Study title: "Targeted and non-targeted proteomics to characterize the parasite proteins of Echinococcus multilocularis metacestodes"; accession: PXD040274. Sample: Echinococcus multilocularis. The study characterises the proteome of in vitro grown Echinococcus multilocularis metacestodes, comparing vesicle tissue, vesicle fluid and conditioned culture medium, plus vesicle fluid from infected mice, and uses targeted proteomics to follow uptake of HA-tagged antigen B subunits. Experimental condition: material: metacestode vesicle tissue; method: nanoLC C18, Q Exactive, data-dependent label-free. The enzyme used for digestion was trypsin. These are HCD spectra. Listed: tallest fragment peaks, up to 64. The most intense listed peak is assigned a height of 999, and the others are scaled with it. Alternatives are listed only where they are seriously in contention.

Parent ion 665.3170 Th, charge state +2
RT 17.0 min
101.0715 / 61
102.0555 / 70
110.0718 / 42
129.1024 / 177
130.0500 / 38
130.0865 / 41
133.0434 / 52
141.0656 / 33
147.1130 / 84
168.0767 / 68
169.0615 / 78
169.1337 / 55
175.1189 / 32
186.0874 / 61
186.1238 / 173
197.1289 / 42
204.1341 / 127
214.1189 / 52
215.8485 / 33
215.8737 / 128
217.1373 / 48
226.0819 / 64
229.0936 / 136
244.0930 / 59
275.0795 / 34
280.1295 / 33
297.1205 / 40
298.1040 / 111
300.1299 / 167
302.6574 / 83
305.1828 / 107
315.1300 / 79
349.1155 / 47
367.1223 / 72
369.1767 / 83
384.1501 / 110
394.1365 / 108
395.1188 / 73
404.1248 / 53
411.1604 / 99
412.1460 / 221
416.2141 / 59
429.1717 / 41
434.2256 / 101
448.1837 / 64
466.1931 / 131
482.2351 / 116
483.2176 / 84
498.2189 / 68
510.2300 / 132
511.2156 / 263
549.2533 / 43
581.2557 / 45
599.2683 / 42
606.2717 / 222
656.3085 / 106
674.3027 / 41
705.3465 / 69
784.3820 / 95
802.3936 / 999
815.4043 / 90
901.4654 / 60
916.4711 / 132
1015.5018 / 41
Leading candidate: QGENVPVGDETGK
Conf.: 0.99
Could also be: none close
Modifications: none | Elemental formula: C54H88N16O23 | Calculated monoisotopic mass: 1328.6208 Da | Precursor error: -1.0 ppm | Protein: Expressed protein (EmuJ_000235800, A0A087W1M0) | Species: Echinococcus multilocularis | Neutral mass: 1328.619 Da | Order not fixed by the main ion series: Q1-G2
Assignments:
101.0715 a1
102.0555 immonium E
129.1024 y1-H2O
130.0865 y1-NH3
147.1130 y1
168.0767 b2-H2O
169.0615 b2-NH3
169.1337 internal VP-CO
186.0874 b2
186.1238 y2-H2O
197.1289 internal VP
204.1341 y2
214.1189 internal NV
226.0819 internal EN-H2O
244.0930 internal EN
297.1205 b3-H2O
298.1040 b3-NH3
305.1828 y3
315.1300 b3
369.1767 internal PVGD
411.1604 b4-H2O
412.1460 b4-NH3
416.2141 y4-H2O
429.1717 b4
434.2256 y4
498.2189 internal PVGDE
510.2300 b5-H2O
511.2156 b5-NH3
549.2533 y5
599.2683 internal PVGDET
606.2717 y6
656.3085 parent-H2O++
705.3465 y7
784.3820 y8-H2O
802.3936 y8
901.4654 y9
1015.5018 y10